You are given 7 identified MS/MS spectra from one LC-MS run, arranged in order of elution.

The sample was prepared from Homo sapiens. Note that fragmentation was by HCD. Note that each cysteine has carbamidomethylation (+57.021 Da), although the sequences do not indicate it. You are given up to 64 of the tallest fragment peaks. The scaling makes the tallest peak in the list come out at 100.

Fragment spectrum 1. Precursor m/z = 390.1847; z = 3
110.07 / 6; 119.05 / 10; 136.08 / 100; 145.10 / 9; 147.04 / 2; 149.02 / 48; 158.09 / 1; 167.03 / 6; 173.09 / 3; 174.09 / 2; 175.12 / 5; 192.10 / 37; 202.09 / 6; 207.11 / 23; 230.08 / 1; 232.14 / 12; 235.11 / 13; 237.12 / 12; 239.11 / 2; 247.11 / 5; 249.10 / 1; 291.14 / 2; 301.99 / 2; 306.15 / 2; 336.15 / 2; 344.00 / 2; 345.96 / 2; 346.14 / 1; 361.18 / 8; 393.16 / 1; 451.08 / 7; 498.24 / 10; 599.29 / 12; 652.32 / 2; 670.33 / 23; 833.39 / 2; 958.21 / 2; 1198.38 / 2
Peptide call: YTAYATHEGR [0.99]
Chemical formula: C51H73N15O17 | Monoisotopic mass: 1167.5309 Da | Share of listed intensity explained: 65% | Bonds covered: 7 of 9 | From protein: Ubiquitin carboxyl-terminal hydrolase 3 (USP3, Q9Y6I4) | Precursor neutral mass: 1167.532 Da
Fragment matches:
y1+: 175.12
y2+: 232.14
y3+: 361.18
y4+: 498.24
y5+: 599.29
y6+: 670.33
y7+: 833.39
b3+: 336.15
y1-NH3+: 158.09
y6-H2O+: 652.32
b2-H2O+: 247.11
a2+: 237.12
internal TA-CO: 145.10
internal TA: 173.09
internal AY-CO: 207.11
internal AY: 235.11
internal TH: 239.11
internal AYA: 306.15
immonium H: 110.07
immonium Y: 136.08

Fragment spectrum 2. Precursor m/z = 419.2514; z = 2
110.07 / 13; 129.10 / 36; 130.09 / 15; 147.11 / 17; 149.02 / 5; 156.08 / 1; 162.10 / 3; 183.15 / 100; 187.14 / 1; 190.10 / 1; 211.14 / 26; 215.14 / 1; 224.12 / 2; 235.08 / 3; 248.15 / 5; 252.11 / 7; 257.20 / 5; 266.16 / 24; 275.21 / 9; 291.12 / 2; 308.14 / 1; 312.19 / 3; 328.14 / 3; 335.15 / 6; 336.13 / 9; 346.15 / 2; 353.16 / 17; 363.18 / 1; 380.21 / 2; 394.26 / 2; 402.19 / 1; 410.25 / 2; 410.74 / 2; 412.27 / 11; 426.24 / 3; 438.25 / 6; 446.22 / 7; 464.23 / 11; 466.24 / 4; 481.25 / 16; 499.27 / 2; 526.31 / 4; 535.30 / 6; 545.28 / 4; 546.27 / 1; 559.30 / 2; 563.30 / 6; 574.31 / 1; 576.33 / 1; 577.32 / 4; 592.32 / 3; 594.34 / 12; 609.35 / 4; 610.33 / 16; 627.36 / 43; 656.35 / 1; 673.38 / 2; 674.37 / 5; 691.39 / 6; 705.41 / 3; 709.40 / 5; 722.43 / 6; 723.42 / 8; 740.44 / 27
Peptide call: PLTNHKK [0.99]
Chemical formula: C37H64N12O10 | Monoisotopic mass: 836.4868 Da | Share of listed intensity explained: 82% | Bonds covered: 6 of 6 | From protein: Ubiquitin carboxyl-terminal hydrolase 3 (USP3, Q9Y6I4) | Precursor neutral mass: 836.488 Da
Fragment matches:
y1+: 147.11
y2+: 275.21
y3+: 412.27
y4+: 526.31
y5+: 627.36
y6+: 740.44
b2+: 211.14
b3+: 312.19
b4+: 426.24
b5+: 563.30
b6+: 691.39
y1-H2O+: 129.10
y1-NH3+: 130.09
y2-H2O+: 257.20
y3-H2O+: 394.26
y5-H2O+: 609.35
y5-NH3+: 610.33
y6-H2O+: 722.43
y6-NH3+: 723.42
b5-H2O+: 545.28
b5-NH3+: 546.27
b6-H2O+: 673.38
b6-NH3+: 674.37
a2+: 183.15
a5+: 535.30
prec-H2O++: 410.25
internal LT-CO: 187.14
internal LT: 215.14
internal NH-CO: 224.12
internal NH: 252.11
internal HK: 266.16
internal TNH-H2O: 335.15
internal TNH: 353.16
internal NHK: 380.21
internal LTNH: 466.24
internal TNHK: 481.25
immonium H: 110.07

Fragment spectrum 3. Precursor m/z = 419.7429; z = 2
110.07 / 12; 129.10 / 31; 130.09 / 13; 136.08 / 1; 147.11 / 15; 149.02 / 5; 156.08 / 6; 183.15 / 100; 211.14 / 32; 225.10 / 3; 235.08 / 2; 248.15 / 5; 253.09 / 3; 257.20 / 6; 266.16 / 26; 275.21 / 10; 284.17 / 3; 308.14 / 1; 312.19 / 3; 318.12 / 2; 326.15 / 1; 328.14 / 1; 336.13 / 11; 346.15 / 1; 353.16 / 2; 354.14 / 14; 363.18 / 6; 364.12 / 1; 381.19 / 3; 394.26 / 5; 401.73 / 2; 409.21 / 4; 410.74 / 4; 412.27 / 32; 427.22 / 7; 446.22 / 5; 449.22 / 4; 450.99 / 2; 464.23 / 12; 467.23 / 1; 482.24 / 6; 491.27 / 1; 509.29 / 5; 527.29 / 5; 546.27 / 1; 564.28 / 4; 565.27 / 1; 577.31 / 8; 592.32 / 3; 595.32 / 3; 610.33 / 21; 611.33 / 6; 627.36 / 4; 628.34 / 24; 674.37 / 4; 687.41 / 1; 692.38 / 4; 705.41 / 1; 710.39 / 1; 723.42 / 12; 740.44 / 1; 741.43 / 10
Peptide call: PLTN(deam)HKK [0.99]
Chemical formula: C37H63N11O11 | Monoisotopic mass: 837.4709 Da | Share of listed intensity explained: 82% | Bonds covered: 6 of 6 | From protein: Ubiquitin carboxyl-terminal hydrolase 3 (USP3, Q9Y6I4) | Precursor neutral mass: 837.471 Da
Fragment matches:
y1+: 147.11
y2+: 275.21
y3+: 412.27
y4+: 527.29
y5+: 628.34
y6+: 741.43
b2+: 211.14
b3+: 312.19
b4+: 427.22
b5+: 564.28
b6+: 692.38
y1-H2O+: 129.10
y1-NH3+: 130.09
y2-H2O+: 257.20
y3-H2O+: 394.26
y4-H2O+: 509.29
y5-H2O+: 610.33
y6-H2O+: 723.42
b4-H2O+: 409.21
b5-H2O+: 546.27
b6-H2O+: 674.37
a2+: 183.15
prec-H2O++: 410.74
internal N(deam)H-CO: 225.10
internal N(deam)H: 253.09
internal HK: 266.16
internal TN(deam)H-H2O: 336.13
internal TN(deam)H: 354.14
internal N(deam)HK: 381.19
internal LTN(deam)H: 467.23
internal TN(deam)HK: 482.24
immonium H: 110.07

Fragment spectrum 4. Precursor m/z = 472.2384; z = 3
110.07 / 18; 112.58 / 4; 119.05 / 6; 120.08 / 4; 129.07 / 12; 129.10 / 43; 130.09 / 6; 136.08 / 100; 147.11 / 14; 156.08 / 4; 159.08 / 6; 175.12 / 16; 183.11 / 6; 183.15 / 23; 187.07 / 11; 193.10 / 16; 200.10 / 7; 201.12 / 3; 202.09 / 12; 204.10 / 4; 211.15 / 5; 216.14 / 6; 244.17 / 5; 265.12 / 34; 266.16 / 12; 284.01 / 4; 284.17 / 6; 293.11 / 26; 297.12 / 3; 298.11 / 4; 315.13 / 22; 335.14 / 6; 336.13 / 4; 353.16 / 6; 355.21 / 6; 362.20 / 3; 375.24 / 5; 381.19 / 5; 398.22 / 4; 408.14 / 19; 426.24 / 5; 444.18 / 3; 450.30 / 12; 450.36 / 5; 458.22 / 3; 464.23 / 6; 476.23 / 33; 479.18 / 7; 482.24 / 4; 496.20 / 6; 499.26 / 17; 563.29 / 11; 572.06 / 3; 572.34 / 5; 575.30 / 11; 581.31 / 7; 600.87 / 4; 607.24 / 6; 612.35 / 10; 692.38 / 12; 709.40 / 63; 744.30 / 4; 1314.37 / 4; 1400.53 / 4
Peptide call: YEDAQVPLTNHK [0.99]
Chemical formula: C62H95N17O21 | Monoisotopic mass: 1413.6888 Da | Share of listed intensity explained: 67% | Bonds covered: 10 of 11 | From protein: Ubiquitin carboxyl-terminal hydrolase 3 (USP3, Q9Y6I4) | Precursor neutral mass: 1413.693 Da
Fragment matches:
y1+: 147.11
y2+: 284.17
y3+: 398.22
y4+: 499.26
y5+: 612.35
y6+: 709.40
y6++: 355.21
b2+: 293.11
b3+: 408.14
b4+: 479.18
b5+: 607.24
y1-H2O+: 129.10
y1-NH3+: 130.09
y2-H2O+: 266.16
y4-NH3+: 482.24
y6-NH3+: 692.38
a2+: 265.12
internal DA-CO: 159.08
internal PL-CO: 183.15
internal DA: 187.07
internal AQ: 200.10
internal PL: 211.15
internal DAQ: 315.13
internal PLTN: 426.24
internal EDAQ: 444.18
internal PLTNH: 563.29
immonium H: 110.07
immonium Y: 136.08

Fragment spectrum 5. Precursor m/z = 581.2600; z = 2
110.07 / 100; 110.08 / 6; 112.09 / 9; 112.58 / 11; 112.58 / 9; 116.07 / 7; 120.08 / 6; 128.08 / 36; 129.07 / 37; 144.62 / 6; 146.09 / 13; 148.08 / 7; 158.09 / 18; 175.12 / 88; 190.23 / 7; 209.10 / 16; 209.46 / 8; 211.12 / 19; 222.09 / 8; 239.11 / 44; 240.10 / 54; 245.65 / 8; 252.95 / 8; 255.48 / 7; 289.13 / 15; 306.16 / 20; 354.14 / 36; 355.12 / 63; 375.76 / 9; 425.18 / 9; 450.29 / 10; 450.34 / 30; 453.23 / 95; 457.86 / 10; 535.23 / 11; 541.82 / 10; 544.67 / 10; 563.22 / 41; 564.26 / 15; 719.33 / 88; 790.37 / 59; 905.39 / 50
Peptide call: QQDAHEFMR [0.99]
Chemical formula: C48H72N16O16S | Monoisotopic mass: 1160.5033 Da | Share of listed intensity explained: 74% | Bonds covered: 6 of 8 | From protein: Ubiquitin carboxyl-terminal hydrolase 3 (USP3, Q9Y6I4) | Precursor neutral mass: 1160.505 Da
Fragment matches:
y1+: 175.12
y2+: 306.16
y3+: 453.23
y5+: 719.33
y6+: 790.37
y7+: 905.39
y1-NH3+: 158.09
y2-NH3+: 289.13
y4-H2O+: 564.26
b2-H2O+: 239.11
b2-NH3+: 240.10
b3-H2O+: 354.14
b3-NH3+: 355.12
b4-H2O+: 425.18
b5-NH3+: 563.22
internal AH: 209.10
immonium H: 110.07
immonium R-NH3: 112.09
immonium F: 120.08

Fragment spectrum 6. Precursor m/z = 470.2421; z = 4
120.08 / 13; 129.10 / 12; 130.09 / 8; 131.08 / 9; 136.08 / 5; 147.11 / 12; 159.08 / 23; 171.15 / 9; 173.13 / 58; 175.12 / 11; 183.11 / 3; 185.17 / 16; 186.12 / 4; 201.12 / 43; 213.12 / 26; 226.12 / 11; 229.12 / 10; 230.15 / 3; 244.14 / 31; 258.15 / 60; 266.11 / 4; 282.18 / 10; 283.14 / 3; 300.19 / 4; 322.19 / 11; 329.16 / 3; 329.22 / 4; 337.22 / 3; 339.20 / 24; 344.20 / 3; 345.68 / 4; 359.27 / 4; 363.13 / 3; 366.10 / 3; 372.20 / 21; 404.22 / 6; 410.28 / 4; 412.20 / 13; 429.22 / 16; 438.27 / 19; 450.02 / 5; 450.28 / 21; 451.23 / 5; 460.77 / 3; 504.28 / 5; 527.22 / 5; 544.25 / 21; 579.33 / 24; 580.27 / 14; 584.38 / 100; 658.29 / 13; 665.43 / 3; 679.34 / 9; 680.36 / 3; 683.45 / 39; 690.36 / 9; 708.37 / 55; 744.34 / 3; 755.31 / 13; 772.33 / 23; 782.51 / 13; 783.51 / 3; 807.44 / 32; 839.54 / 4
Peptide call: RSQGDNNVSLVEEFRK [0.99]
Chemical formula: C78H128N26O28 | Monoisotopic mass: 1876.9391 Da | Share of listed intensity explained: 40% | Bonds covered: 13 of 15 | From protein: Ubiquitin carboxyl-terminal hydrolase 3 (USP3, Q9Y6I4) | Precursor neutral mass: 1876.939 Da
Fragment matches:
y1+: 147.11
y3+: 450.28
y4+: 579.33
y5+: 708.37
y6+: 807.44
y6++: 404.22
y7++: 460.77
y8++: 504.28
b2+: 244.14
b3+: 372.20
b4+: 429.22
b5+: 544.25
b6+: 658.29
b7+: 772.33
y1-H2O+: 129.10
y1-NH3+: 130.09
y5-H2O+: 690.36
y5-H2O++: 345.68
b4-NH3+: 412.20
b5-NH3+: 527.22
b7-NH3+: 755.31
a3+: 344.20
a7+: 744.34
internal VSL-H2O: 282.18
internal VSL: 300.19
immonium F: 120.08

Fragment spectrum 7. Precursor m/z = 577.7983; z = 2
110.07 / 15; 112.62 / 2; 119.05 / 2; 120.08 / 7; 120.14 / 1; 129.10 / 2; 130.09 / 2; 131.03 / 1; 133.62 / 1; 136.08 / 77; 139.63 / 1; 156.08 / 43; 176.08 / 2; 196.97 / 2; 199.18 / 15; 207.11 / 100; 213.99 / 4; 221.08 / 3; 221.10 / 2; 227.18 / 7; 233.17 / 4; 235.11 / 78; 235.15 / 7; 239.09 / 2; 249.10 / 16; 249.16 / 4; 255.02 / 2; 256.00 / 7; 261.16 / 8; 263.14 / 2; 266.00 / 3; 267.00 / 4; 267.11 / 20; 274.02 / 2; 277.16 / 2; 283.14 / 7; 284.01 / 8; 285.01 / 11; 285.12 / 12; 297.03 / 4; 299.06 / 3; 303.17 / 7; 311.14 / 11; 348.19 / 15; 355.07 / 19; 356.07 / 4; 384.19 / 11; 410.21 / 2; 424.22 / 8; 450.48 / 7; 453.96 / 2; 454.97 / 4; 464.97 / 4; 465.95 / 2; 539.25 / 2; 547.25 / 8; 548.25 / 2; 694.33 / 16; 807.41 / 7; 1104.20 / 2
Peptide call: AYILFYVEH [0.99]
Chemical formula: C58H79N11O14 | Monoisotopic mass: 1153.5808 Da | Share of listed intensity explained: 78% | Bonds covered: 7 of 8 | From protein: Ubiquitin carboxyl-terminal hydrolase 3 (USP3, Q9Y6I4) | Precursor neutral mass: 1153.582 Da
Fragment matches:
y1+: 156.08
y2+: 285.12
y3+: 384.19
y4+: 547.25
y5+: 694.33
y6+: 807.41
b2+: 235.11
b3+: 348.19
y2-H2O+: 267.11
a2+: 207.11
internal IL-CO: 199.18
internal IL: 227.18
internal LF-CO: 233.17
internal YV-CO: 235.15
internal YI-CO: 249.16
internal LF: 261.16
internal YV: 263.14
internal YI: 277.16
internal FY-CO: 283.14
internal FY: 311.14
internal FYV: 410.21
internal LFY: 424.22
internal FYVE: 539.25
immonium H: 110.07
immonium F: 120.08
immonium Y: 136.08